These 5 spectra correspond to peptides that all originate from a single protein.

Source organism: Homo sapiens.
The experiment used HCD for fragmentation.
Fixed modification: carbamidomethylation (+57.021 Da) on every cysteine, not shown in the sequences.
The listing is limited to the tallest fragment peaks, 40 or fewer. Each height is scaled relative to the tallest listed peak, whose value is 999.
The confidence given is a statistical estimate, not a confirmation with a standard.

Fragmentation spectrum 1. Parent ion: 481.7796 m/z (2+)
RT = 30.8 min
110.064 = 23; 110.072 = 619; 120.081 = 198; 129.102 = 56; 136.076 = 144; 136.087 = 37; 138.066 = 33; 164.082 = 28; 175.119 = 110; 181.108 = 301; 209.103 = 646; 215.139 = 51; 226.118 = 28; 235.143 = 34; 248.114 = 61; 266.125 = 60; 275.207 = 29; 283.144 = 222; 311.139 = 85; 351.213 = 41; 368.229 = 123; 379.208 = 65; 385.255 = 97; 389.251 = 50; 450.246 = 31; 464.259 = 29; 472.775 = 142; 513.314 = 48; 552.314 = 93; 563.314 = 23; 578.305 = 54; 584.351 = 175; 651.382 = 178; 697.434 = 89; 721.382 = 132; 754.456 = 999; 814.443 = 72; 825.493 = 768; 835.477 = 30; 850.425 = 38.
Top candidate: HAGLAQPLR, 0.99
Matched peaks:
immonium H: 110.072
y1: 175.119
a2: 181.108
b2: 209.103
int(QP): 226.118
b3-H2O: 248.114
b3: 266.125
a4: 351.213
y3-NH3: 368.229
b4: 379.208
y3: 385.255
b5: 450.246
prec-H2O^2: 472.775
y4: 513.314
b6: 578.305
y5: 584.351
y6: 697.434
y7: 754.456
y8: 825.493

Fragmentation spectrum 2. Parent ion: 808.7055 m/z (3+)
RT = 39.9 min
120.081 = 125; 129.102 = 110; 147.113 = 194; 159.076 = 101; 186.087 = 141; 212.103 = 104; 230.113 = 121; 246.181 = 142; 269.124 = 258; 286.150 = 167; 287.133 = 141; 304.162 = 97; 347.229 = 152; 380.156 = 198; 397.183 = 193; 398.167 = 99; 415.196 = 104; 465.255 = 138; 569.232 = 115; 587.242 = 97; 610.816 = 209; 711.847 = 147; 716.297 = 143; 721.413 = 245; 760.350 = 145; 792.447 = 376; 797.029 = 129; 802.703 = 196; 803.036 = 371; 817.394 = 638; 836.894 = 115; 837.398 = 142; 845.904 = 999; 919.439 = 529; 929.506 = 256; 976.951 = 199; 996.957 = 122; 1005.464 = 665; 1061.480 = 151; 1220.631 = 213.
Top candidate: AGTGQGDFGPNSDGSFHASSSLTVK, 0.99
Matched peaks:
immonium F: 120.081
y1-H2O: 129.102
y1: 147.113
int(GT): 159.076
int(GQ): 186.087
b3-H2O: 212.103
b3: 230.113
y2: 246.181
b4-H2O: 269.124
b4: 287.133
y3: 347.229
b5-H2O: 397.183
b5-NH3: 398.167
b5: 415.196
y9^2: 465.255
b7-H2O: 569.232
b7: 587.242
y12^2: 610.816
y14^2: 711.847
b8-H2O: 716.297
y7: 721.413
y15-NH3^2: 760.350
y8: 792.447
prec-H2O^3: 802.703
prec-NH3^3: 803.036
y16^2: 817.394
y17-H2O^2: 836.894
y17-NH3^2: 837.398
y17^2: 845.904
y18^2: 919.439
y9: 929.506
y19^2: 976.951
y20-NH3^2: 996.957
y20^2: 1005.464
y12: 1220.631

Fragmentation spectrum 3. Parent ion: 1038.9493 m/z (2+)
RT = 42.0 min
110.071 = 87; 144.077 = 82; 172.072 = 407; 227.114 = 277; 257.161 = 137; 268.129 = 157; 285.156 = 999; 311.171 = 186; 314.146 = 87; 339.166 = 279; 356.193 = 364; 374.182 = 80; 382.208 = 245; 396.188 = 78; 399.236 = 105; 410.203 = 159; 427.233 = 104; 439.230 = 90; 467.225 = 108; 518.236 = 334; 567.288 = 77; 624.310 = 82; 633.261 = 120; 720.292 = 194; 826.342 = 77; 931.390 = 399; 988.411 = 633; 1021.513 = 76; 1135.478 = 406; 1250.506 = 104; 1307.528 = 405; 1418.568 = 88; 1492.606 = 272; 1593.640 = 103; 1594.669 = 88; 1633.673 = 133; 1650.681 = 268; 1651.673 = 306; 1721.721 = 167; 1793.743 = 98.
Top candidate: NGLAAGTGQGDFGPNSDGSFHA, 0.99
Matched peaks:
immonium H: 110.071
a2: 144.077
b2: 172.072
y2: 227.114
a3: 257.161
b3-NH3: 268.129
b3: 285.156
b4-NH3: 339.166
b4: 356.193
y3: 374.182
a5: 399.236
b5-NH3: 410.203
b5: 427.233
b6-NH3: 467.225
y5: 518.236
b7-H2O: 567.288
b8-H2O: 624.310
y6: 633.261
y7: 720.292
y9: 931.390
y10: 988.411
y11: 1135.478
y12: 1250.506
y13: 1307.528
y14-NH3: 1418.568
y15: 1492.606
y17: 1650.681
y17 isotope: 1651.673
y18: 1721.721

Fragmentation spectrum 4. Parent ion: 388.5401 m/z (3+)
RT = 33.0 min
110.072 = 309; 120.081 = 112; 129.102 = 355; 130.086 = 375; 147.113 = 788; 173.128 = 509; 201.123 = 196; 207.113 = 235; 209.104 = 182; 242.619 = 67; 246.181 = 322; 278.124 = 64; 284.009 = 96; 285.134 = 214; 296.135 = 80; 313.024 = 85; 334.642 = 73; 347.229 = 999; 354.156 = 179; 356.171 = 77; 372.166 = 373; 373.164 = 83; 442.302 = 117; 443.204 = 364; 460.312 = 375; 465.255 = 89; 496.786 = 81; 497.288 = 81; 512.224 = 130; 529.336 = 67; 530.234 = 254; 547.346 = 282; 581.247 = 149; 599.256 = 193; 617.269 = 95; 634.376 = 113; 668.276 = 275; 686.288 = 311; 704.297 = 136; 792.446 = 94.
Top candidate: SFHASSSLTVK, 0.99
Matched peaks:
immonium H: 110.072
immonium F: 120.081
y1-H2O: 129.102
y1-NH3: 130.086
y1: 147.113
int(SL-CO): 173.128
int(SL): 201.123
a2: 207.113
int(HA): 209.104
y2: 246.181
int(HAS-H2O): 278.124
int(FH): 285.134
int(HAS): 296.135
y3: 347.229
b3-H2O: 354.156
int(FHA): 356.171
b3: 372.166
y4-H2O: 442.302
b4: 443.204
y4: 460.312
y9^2: 465.255
b5-H2O: 512.224
y5-H2O: 529.336
b5: 530.234
y5: 547.346
b6-H2O: 599.256
b6: 617.269
y6: 634.376
b7-H2O: 686.288
b7: 704.297
y8: 792.446

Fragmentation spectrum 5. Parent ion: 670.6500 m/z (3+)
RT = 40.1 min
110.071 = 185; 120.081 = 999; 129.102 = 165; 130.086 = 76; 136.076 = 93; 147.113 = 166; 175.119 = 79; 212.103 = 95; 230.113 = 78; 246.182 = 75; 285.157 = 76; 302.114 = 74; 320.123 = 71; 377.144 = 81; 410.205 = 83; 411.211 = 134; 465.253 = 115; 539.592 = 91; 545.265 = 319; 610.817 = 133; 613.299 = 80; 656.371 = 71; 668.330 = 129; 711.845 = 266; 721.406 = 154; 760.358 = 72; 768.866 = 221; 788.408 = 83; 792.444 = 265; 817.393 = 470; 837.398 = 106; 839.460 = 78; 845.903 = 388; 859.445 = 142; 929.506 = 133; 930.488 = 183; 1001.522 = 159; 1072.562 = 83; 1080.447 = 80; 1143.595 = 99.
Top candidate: GDFGPNSDGSFHASSSLTVK, 0.90
Matched peaks:
immonium H: 110.071
immonium F: 120.081
y1-H2O: 129.102
y1-NH3: 130.086
y1: 147.113
int(PN): 212.103
y2: 246.182
b3-H2O: 302.114
b3: 320.123
b4: 377.144
y9^2: 465.253
y12^2: 610.817
y13^2: 668.330
y14^2: 711.845
y7: 721.406
y15-NH3^2: 760.358
y15^2: 768.866
y8: 792.444
y16^2: 817.393
y17-NH3^2: 837.398
y17^2: 845.903
y9: 929.506

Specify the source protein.
IgG receptor FcRn large subunit p51 (FCGRT, P55899).

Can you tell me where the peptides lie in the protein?
NGLAAGTGQGDFGPNSDGSFHA (238-259), AGTGQGDFGPNSDGSFHASSSLTVK (242-266), GDFGPNSDGSFHASSSLTVK (247-266), SFHASSSLTVK (256-266), HAGLAQPLR (279-287).

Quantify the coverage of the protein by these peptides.
38 of the 365 residues, or 10%.